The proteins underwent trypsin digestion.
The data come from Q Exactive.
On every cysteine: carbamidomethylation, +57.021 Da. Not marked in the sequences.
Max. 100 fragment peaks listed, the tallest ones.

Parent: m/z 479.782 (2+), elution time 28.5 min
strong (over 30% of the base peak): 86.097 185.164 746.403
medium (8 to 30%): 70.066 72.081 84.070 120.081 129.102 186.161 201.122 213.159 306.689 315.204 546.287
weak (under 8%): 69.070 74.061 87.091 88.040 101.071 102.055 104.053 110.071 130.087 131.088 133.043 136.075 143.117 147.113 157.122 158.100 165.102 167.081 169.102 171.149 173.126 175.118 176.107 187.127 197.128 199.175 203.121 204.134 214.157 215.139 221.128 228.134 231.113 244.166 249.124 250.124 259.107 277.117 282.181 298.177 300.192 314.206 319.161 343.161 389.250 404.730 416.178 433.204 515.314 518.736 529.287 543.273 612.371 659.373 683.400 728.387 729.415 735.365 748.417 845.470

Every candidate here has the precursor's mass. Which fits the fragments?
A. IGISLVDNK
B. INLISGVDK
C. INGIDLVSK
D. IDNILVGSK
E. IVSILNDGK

Pick E, IVSILNDGK.

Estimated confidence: 0.99
Fragment ions: {"147.113": "y1+", "204.134": "y2+", "319.161": "y3+", "433.204": "y4+", "546.287": "y5+", "659.373": "y6+", "746.403": "y7+", "845.470": "y8+", "213.159": "b2+", "300.192": "b3+", "129.102": "y1-H2O+", "130.087": "y1-NH3+", "416.178": "y4-NH3+", "728.387": "y7-H2O+", "282.181": "b3-H2O+", "185.164": "a2+", "201.122": "internal SI", "228.134": "internal LN", "314.206": "internal SIL", "343.161": "internal LND", "72.081": "immonium V", "86.097": "immonium L/I", "88.040": "immonium D"}